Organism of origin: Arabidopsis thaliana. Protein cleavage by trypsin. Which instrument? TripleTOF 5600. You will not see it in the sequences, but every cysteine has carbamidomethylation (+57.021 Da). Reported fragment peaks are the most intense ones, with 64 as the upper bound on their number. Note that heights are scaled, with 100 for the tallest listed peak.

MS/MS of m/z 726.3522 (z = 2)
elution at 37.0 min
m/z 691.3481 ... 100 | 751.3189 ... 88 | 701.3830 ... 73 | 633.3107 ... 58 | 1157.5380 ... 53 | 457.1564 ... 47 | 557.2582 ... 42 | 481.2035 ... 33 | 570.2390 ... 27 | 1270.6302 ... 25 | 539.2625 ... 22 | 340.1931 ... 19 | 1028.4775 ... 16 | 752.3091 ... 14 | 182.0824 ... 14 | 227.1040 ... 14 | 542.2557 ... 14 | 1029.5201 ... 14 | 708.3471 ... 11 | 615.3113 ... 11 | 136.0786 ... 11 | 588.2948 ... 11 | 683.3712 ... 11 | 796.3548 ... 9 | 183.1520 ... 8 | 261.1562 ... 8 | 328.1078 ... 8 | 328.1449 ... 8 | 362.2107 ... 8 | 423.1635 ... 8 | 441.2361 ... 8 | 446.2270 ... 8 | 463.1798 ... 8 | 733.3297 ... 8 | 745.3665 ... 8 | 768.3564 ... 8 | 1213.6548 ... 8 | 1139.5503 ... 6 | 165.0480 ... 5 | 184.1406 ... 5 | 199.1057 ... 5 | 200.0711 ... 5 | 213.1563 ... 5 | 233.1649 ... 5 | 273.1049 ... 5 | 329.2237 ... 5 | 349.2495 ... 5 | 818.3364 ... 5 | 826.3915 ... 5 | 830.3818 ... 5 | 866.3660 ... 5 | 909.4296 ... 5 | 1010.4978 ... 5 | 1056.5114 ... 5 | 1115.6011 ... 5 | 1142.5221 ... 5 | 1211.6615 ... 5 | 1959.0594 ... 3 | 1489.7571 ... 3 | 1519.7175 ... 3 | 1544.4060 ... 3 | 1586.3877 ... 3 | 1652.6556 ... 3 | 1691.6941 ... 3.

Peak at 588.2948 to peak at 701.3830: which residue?
Delta = 113.0882; match: leucine or isoleucine (L/I) (residue mass 113.0841).

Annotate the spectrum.
y1	182.0824
y6	751.3189
b2	261.1562
b3	362.2107
b5	588.2948
b6	701.3830
b9	1028.4775
b10	1157.5380
b11	1270.6302
b6-18	683.3712
b9-18	1010.4978
a2	233.1649
internal LTPE	441.2361
internal PDDE	457.1564
internal PDDEI	570.2390
imm Y	136.0786

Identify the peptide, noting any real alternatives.
FLTPEIPDDEIY
Match probability: 99%

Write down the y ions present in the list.
y1 and y6.

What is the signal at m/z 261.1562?
m/z 261.1562 is b2: the first 2 residues (FL), charge 1+.

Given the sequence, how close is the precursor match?
theoretical_mz=726.3507; error=+2.1 ppm.

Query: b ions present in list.
b2, b3, b5, b6, b9, b10 and b11.